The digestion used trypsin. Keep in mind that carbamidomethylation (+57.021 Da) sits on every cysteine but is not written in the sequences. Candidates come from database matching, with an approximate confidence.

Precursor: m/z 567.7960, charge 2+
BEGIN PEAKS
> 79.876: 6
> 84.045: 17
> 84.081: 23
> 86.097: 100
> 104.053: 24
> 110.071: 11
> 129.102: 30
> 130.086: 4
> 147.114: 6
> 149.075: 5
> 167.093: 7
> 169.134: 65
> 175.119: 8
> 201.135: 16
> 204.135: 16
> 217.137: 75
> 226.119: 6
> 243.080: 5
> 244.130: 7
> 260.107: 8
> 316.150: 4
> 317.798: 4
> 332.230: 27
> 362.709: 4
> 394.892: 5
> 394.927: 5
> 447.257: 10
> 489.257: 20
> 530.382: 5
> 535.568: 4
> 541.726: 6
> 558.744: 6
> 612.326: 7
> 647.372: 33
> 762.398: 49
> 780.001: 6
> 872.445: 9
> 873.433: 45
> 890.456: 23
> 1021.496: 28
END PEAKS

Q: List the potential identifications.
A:
* IMQDSIDKGK (prob. 99%)

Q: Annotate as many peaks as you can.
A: 147.11: y1+, 204.14: y2+, 332.23: y3+, 447.26: y4+, 647.37: y6+, 762.40: y7+, 890.46: y8+, 1021.50: y9+, 129.10: y1-H2O+, 130.09: y1-NH3+, 872.45: y8-H2O+, 873.43: y8-NH3+, 217.14: a2+, 244.13: int DK, 260.11: int MQ, 316.15: int DSI, 84.05: Imm-Q-NH3, 84.08: Imm-K-NH3, 86.10: Imm-L/I, 104.05: Imm-M

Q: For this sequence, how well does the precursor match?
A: The error is +2.1 ppm, given a calculated m/z of 567.7948.

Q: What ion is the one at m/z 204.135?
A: The signal at m/z 204.135 corresponds to y2+, namely the last 2 residues (GK), charge 1+.

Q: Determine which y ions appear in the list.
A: y1, y2, y3, y4, y6, y7, y8 and y9.

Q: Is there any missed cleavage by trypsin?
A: Uncut after K8; total 1.